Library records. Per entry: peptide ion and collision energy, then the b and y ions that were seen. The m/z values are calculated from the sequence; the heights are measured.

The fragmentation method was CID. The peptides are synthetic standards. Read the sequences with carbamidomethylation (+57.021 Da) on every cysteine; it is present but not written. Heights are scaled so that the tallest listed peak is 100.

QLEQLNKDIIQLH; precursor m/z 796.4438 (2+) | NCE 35
242.1499: I = 10 [b2]
269.1608: I = 46 [y2]
369.7109: I = 1 [y6²⁺]
371.1925: I = 14 [b3]
397.2194: I = 39 [y3]
433.7584: I = 1 [y7²⁺]
485.2536: I = 8 [b8²⁺]
499.2511: I = 8 [b4]
510.3035: I = 51 [y4]
541.7957: I = 13 [b9²⁺]
547.3218: I = 3 [y9²⁺]
598.3377: I = 26 [b10²⁺]
611.3511: I = 29 [y10²⁺]
612.3351: I = 19 [b5]
623.3875: I = 75 [y5]
662.3670: I = 46 [b11²⁺]
675.8724: I = 57 [y11²⁺]
718.9090: I = 40 [b12²⁺]
726.3781: I = 17 [b6]
732.4145: I = 22 [y12²⁺]
738.4145: I = 45 [y6]
854.4730: I = 7 [b7]
866.5094: I = 25 [y7]
969.5000: I = 43 [b8]
980.5524: I = 64 [y8]
1082.5841: I = 44 [b9]
1093.6365: I = 33 [y9]
1195.6681: I = 69 [b10]
1221.6949: I = 19 [y10]
1323.7267: I = 40 [b11]
1350.7375: I = 15 [y11]
1436.8108: I = 100 [b12]

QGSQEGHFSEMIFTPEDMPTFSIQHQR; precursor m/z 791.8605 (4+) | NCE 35
273.1194: I = 2 [b3]
303.1775: I = 1 [y2]
339.5139: I = 1 [y8³⁺]
341.1932: I = 1 [y5²⁺]
401.1779: I = 1 [b4]
436.1883: I = 2 [b8²⁺]
440.2365: I = 6 [y3]
458.2434: I = 1 [y7²⁺]
529.2524: I = 18 [y13³⁺]
530.2205: I = 4 [b5]
544.2256: I = 9 [b10²⁺]
557.2936: I = 6 [y9²⁺]
562.9350: I = 9 [y14³⁺]
568.2950: I = 6 [y4]
587.2420: I = 4 [b6]
609.7458: I = 26 [b11²⁺]
611.9578: I = 5 [y15³⁺]
622.8138: I = 8 [y10²⁺]
649.6525: I = 11 [y16³⁺]
666.2879: I = 26 [b12²⁺]
680.3273: I = 10 [y11²⁺]
681.3791: I = 9 [y5]
693.3326: I = 9 [y17³⁺]
736.3469: I = 7 [y18³⁺]
739.8221: I = 25 [b13²⁺]
744.8486: I = 6 [y12²⁺]
765.3575: I = 7 [y19³⁺]
768.4111: I = 14 [y6]
814.3803: I = 2 [y20³⁺]
838.8723: I = 1 [b15²⁺]
843.8989: I = 57 [y14²⁺]
871.3693: I = 10 [b8]
903.3936: I = 3 [b16²⁺]
915.4796: I = 18 [y7]
917.4330: I = 100 [y15²⁺]
922.0880: I = 6 [y23³⁺]
954.7548: I = 2 [b25³⁺]
958.4013: I = 7 [b9]
960.9070: I = 2 [b17²⁺]
964.7742: I = 11 [y24³⁺]
973.9751: I = 35 [y16²⁺]
993.7849: I = 8 [y25³⁺]
997.4410: I = 3 [b26³⁺]
1012.7920: I = 4 [y26³⁺]
1016.5272: I = 6 [y8]
1026.4274: I = 4 [b18²⁺]
1039.4954: I = 7 [y17²⁺]
1087.4440: I = 3 [b10]
1113.5800: I = 22 [y9]
1125.4775: I = 1 [b20²⁺]
1218.4844: I = 4 [b11]
1242.5277: I = 1 [b22²⁺]
1244.6205: I = 3 [y10]
1289.5963: I = 1 [y21²⁺]
1299.0698: I = 1 [b23²⁺]
1331.5685: I = 1 [b12]
1359.6473: I = 1 [y11]
1382.6283: I = 1 [y23²⁺]
1431.6285: I = 1 [b25²⁺]
1478.6368: I = 2 [b13]
1488.6899: I = 1 [y12]
1579.6846: I = 1 [b14]
1585.7428: I = 1 [y13]
1805.7799: I = 1 [b16]

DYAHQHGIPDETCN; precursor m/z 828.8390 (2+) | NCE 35
279.0975: I = 1 [b2]
293.0914: I = 2 [y2]
350.1347: I = 1 [b3]
394.1391: I = 4 [y3]
487.1936: I = 2 [b4]
510.2383: I = 1 [b9²⁺]
523.1817: I = 1 [y4]
567.7518: I = 1 [b10²⁺]
615.2521: I = 4 [b5]
632.2731: I = 2 [b11²⁺]
638.2086: I = 1 [y5]
654.2753: I = 5 [y11²⁺]
682.7969: I = 3 [b12²⁺]
689.7939: I = 4 [y12²⁺]
735.2614: I = 80 [y6]
752.3110: I = 6 [b6]
762.8123: I = 18 [b13²⁺]
771.3255: I = 10 [y13²⁺]
809.3325: I = 4 [b7]
848.3455: I = 1 [y7]
905.3669: I = 9 [y8]
922.4166: I = 100 [b8]
1019.4694: I = 2 [b9]
1042.4258: I = 2 [y9]
1134.4963: I = 8 [b10]
1170.4844: I = 1 [y10]
1263.5389: I = 6 [b11]
1307.5433: I = 1 [y11]
1364.5865: I = 2 [b12]
1378.5804: I = 1 [y12]
1524.6172: I = 1 [b13]

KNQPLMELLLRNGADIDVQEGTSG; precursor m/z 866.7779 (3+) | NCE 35
243.1452: I = 1 [b2]
264.1190: I = 1 [y3]
291.1739: I = 1 [b5²⁺]
321.1405: I = 2 [y4]
356.6942: I = 3 [b6²⁺]
371.2037: I = 4 [b3]
421.2155: I = 3 [b7²⁺]
450.1831: I = 8 [y5]
468.2565: I = 7 [b4]
534.2995: I = 4 [b9²⁺]
578.2416: I = 21 [y6]
581.3406: I = 10 [b5]
668.8921: I = 47 [b11²⁺]
677.3101: I = 13 [y7]
709.8290: I = 13 [y14²⁺]
712.3810: I = 6 [b6]
754.4243: I = 49 [b13²⁺]
766.3710: I = 12 [y15²⁺]
792.3370: I = 75 [y8]
822.9130: I = 17 [y16²⁺]
847.4564: I = 39 [b15²⁺]
879.4550: I = 3 [y17²⁺]
903.9984: I = 31 [b16²⁺]
905.4211: I = 17 [y9]
954.5077: I = 6 [b8]
961.5118: I = 35 [b17²⁺]
1009.4966: I = 3 [y19²⁺]
1011.0460: I = 100 [b18²⁺]
1020.4480: I = 5 [y10]
1067.5918: I = 4 [b9]
1075.0753: I = 81 [b19²⁺]
1091.4851: I = 5 [y11]
1114.5649: I = 4 [y21²⁺]
1139.5967: I = 48 [b20²⁺]
1148.5066: I = 9 [y12]
1168.1074: I = 7 [b21²⁺]
1178.5942: I = 6 [y22²⁺]
1180.6758: I = 5 [b10]
1218.6312: I = 29 [b22²⁺]
1235.6157: I = 6 [y23²⁺]
1262.5496: I = 7 [y13]
1418.6506: I = 2 [y14]
1450.8198: I = 1 [b12]
1507.8413: I = 1 [b13]
1531.7347: I = 1 [y15]

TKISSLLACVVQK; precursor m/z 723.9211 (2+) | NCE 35
230.1499: I = 16 [b2]
275.1714: I = 7 [y2]
343.2340: I = 26 [b3]
352.6916: I = 1 [y6²⁺]
372.2367: I = 2 [b7²⁺]
374.2398: I = 13 [y3]
409.2336: I = 1 [y7²⁺]
430.2660: I = 14 [b4]
473.3082: I = 12 [y4]
509.2917: I = 1 [y9²⁺]
517.2980: I = 12 [b5]
537.3048: I = 3 [b10²⁺]
586.8390: I = 4 [b11²⁺]
609.3497: I = 8 [y11²⁺]
630.3821: I = 39 [b6]
633.3389: I = 45 [y5]
650.8683: I = 7 [b12²⁺]
673.3972: I = 11 [y12²⁺]
704.3760: I = 100 [y6]
743.4662: I = 48 [b7]
814.5033: I = 33 [b8]
817.4600: I = 74 [y7]
930.5441: I = 29 [y8]
974.5339: I = 15 [b9]
1017.5761: I = 33 [y9]
1073.6023: I = 18 [b10]
1104.6082: I = 82 [y10]
1172.6708: I = 26 [b11]
1217.6923: I = 70 [y11]
1300.7294: I = 28 [b12]

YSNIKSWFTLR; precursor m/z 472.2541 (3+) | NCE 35
175.1190: I = 2 [y1]
195.1290: I = 1 [y3²⁺]
251.1026: I = 19 [b2]
268.6632: I = 5 [y4²⁺]
288.2030: I = 4 [y2]
303.6659: I = 1 [b5²⁺]
347.1819: I = 2 [b6²⁺]
361.7029: I = 2 [y5²⁺]
365.1456: I = 3 [b3]
389.2507: I = 26 [y3]
405.2189: I = 2 [y6²⁺]
440.2216: I = 8 [b7²⁺]
469.2664: I = 1 [y7²⁺]
478.2296: I = 3 [b4]
513.7558: I = 3 [b8²⁺]
525.8083: I = 19 [y8²⁺]
536.3191: I = 23 [y4]
564.2797: I = 1 [b9²⁺]
582.8298: I = 90 [y9²⁺]
606.3246: I = 1 [b5]
620.8217: I = 1 [b10²⁺]
626.3458: I = 100 [y10²⁺]
693.3566: I = 2 [b6]
722.3984: I = 3 [y5]
809.4304: I = 9 [y6]
879.4359: I = 3 [b7]
937.5254: I = 2 [y7]
1026.5044: I = 1 [b8]
1050.6095: I = 1 [y8]
1127.5520: I = 1 [b9]

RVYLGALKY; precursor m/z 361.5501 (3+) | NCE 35
182.0812: I = 24 [y1]
210.1237: I = 1 [b3²⁺]
212.1337: I = 10 [y3²⁺]
247.6523: I = 30 [y4²⁺]
256.1768: I = 3 [b2]
266.6657: I = 20 [b4²⁺]
276.1630: I = 83 [y5²⁺]
295.1765: I = 50 [b5²⁺]
310.1761: I = 11 [y2]
330.6950: I = 54 [b6²⁺]
387.2371: I = 9 [b7²⁺]
414.2367: I = 2 [y7²⁺]
419.2401: I = 98 [b3]
423.2602: I = 75 [y3]
451.2845: I = 27 [b8²⁺]
463.7709: I = 1 [y8²⁺]
494.2973: I = 52 [y4]
532.3242: I = 58 [b4]
551.3188: I = 100 [y5]
589.3456: I = 38 [b5]
660.3828: I = 8 [b6]
664.4028: I = 1 [y6]
773.4669: I = 6 [b7]

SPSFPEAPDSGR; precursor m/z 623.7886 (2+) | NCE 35
175.1190: I = 1 [y1]
185.0921: I = 1 [b2]
232.1404: I = 1 [y2]
272.1241: I = 2 [b3]
301.6483: I = 1 [y6²⁺]
319.1725: I = 5 [y3]
366.1696: I = 1 [y7²⁺]
414.6960: I = 21 [y8²⁺]
419.1925: I = 10 [b4]
434.1994: I = 1 [y4]
488.2302: I = 7 [y9²⁺]
516.2453: I = 1 [b5]
531.2521: I = 12 [y5]
580.2725: I = 5 [y11²⁺]
602.2892: I = 8 [y6]
645.2878: I = 2 [b6]
716.3250: I = 4 [b7]
731.3318: I = 5 [y7]
813.3777: I = 1 [b8]
828.3846: I = 100 [y8]
928.4047: I = 4 [b9]
975.4531: I = 5 [y9]
1015.4367: I = 1 [b10]
1062.4851: I = 4 [y10]
1072.4581: I = 1 [b11]
1159.5378: I = 1 [y11]

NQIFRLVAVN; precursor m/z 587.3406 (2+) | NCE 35
232.1292: I = 7 [y2]
243.1088: I = 5 [b2]
303.1663: I = 15 [y3]
336.2136: I = 1 [y6²⁺]
356.1928: I = 5 [b3]
386.7269: I = 1 [b6²⁺]
402.2347: I = 2 [y4]
436.2610: I = 1 [b7²⁺]
466.2898: I = 1 [y8²⁺]
471.7796: I = 34 [b8²⁺]
503.2613: I = 1 [b4]
515.3188: I = 1 [y5]
521.3138: I = 100 [b9²⁺]
530.3191: I = 1 [y9²⁺]
659.3624: I = 2 [b5]
671.4199: I = 2 [y6]
772.4464: I = 5 [b6]
818.4883: I = 7 [y7]
871.5148: I = 47 [b7]
931.5724: I = 8 [y8]
942.5519: I = 26 [b8]
1041.6204: I = 12 [b9]
1059.6310: I = 1 [y9]